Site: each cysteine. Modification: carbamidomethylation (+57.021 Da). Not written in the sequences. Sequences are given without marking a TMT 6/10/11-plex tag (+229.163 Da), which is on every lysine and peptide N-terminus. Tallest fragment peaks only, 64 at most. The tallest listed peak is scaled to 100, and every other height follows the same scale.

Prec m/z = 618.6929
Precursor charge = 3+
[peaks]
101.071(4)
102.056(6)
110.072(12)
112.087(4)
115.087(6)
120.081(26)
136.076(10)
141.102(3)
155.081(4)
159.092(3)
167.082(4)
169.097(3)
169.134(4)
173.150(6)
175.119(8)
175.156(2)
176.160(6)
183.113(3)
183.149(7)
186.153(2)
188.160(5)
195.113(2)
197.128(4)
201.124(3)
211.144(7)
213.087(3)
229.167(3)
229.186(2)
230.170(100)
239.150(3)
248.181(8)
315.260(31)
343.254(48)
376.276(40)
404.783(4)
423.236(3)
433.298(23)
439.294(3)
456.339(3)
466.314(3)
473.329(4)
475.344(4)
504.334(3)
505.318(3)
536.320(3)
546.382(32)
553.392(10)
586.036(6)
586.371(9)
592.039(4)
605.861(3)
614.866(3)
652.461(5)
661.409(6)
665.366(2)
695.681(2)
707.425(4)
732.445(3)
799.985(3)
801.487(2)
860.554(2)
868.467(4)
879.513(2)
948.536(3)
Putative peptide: IPLVRS[+79.9663]FADIGK (prob. 0.50); alternatively IPIVRS[+79.9663]FADIGK (prob. 0.50)
Assignments for the leading candidate: 376.28 is y1 | 433.30 is y2 | 546.38 is y3 | 661.41 is y4 | 732.45 is y5 | 879.51 is y6 | 343.25 is b1 | 553.39 is b3 | 652.46 is b4 | 404.78 is b5^2 | 948.54 is y7-H3PO4 | 707.43 is y11-H3PO4^2 | 439.29 is b6-H3PO4^2 | 605.86 is b9-H3PO4^2 | 315.26 is a1 | 586.04 is precursor-H3PO4^3 | 183.15 is int PL-CO | 211.14 is int PL | 466.31 is int PLVR | 112.09 is imm R-NH3 | 120.08 is imm F | 230.17 is tag ion | 586.37 is precursor-H3PO4^3 isotope

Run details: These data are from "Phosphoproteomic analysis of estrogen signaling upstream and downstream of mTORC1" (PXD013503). The sample under study is from Homo sapiens. Sample conditions: strain: MCF-7; material: cells; mixed conditions: estrogen; estrogen plus rapamycin. Note that the instrument was Q Exactive.